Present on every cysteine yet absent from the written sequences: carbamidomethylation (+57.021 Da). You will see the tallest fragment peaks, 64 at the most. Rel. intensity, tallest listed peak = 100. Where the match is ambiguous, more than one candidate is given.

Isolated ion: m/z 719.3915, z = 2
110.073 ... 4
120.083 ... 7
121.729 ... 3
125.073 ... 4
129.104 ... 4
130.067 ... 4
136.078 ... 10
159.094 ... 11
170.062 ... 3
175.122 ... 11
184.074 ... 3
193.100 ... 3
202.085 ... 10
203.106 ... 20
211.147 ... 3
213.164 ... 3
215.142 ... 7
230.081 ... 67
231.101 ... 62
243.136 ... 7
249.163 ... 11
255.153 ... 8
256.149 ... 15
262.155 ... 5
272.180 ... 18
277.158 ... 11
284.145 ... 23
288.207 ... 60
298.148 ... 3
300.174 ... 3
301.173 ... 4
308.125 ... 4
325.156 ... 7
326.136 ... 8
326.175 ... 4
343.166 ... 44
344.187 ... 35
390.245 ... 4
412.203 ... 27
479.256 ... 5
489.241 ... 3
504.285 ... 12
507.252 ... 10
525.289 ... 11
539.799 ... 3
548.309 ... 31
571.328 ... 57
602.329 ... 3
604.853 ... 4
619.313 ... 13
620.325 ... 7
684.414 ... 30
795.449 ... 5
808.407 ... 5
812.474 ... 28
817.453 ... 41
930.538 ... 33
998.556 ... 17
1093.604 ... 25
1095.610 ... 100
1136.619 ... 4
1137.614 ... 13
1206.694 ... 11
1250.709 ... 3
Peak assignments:
159.094	immonium W
175.122	y1
202.085	a2
211.147	internal LP
230.081	b2
256.149	internal PW-CO
284.145	internal PW
288.207	y2
325.156	b3-H2O
326.136	b3-NH3
326.175	internal DLP
343.166	b3
412.203	internal PWQ
525.289	internal LPWQ
539.799	y9-NH3++
548.309	y9++
571.328	y5
604.853	y10++
684.414	y6
795.449	y7-NH3
812.474	y7
998.556	y8
1095.610	y9
Best match: NDLPWQLPADLR
Probability correct: 0.99
Competing matches: none in contention
Calculated monoisotopic mass: 1436.7412 Da; Protein match: Dihydrofolate reductase (dfrA, A0A1D2KV79); Protein positions: 18-29; Observed mass: 1436.768 Da; Order not fixed by the main ion series: N1-D2, P8-D10

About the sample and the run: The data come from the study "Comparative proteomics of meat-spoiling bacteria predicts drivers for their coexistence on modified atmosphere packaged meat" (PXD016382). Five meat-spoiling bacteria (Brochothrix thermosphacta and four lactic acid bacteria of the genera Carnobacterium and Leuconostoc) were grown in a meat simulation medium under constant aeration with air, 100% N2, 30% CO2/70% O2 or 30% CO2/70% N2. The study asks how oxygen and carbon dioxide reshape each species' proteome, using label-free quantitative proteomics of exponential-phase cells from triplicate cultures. The sample: material: bacterial cells; medium: meat simulation medium; time: exponential growth phase. Proteins were proteolysed with trypsin. Spectra were recorded on Q Exactive HF-X using HCD fragmentation.